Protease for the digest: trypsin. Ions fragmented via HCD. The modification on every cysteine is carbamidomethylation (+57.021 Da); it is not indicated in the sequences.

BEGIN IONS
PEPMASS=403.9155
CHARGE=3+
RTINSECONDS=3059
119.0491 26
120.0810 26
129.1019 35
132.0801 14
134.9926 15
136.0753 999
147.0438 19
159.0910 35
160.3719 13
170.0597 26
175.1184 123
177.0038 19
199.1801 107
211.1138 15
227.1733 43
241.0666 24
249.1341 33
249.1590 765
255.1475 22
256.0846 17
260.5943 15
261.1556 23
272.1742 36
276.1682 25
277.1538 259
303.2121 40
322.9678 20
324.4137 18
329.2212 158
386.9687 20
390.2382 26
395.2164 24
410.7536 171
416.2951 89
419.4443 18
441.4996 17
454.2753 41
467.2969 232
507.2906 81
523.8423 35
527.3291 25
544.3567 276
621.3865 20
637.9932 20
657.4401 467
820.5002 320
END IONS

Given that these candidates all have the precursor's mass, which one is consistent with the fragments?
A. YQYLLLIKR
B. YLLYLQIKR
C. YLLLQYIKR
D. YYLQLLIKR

B fits best. Matches among the b and y ions: 4 for A, 12 for B, 9 for C and 4 for D.

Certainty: confident, 99%
Peak labels: Imm-Y at 136.0753, y1 at 175.1184, int(LL-CO) at 199.1801, int(LL) at 227.1733, a2 at 249.1590, b2 at 277.1538, y2 at 303.2121, y5^2 at 329.2212, b3 at 390.2382, y6^2 at 410.7536, y3 at 416.2951, y7^2 at 467.2969, y8^2 at 523.8423, y4-NH3 at 527.3291, y4 at 544.3567, y5 at 657.4401, y6 at 820.5002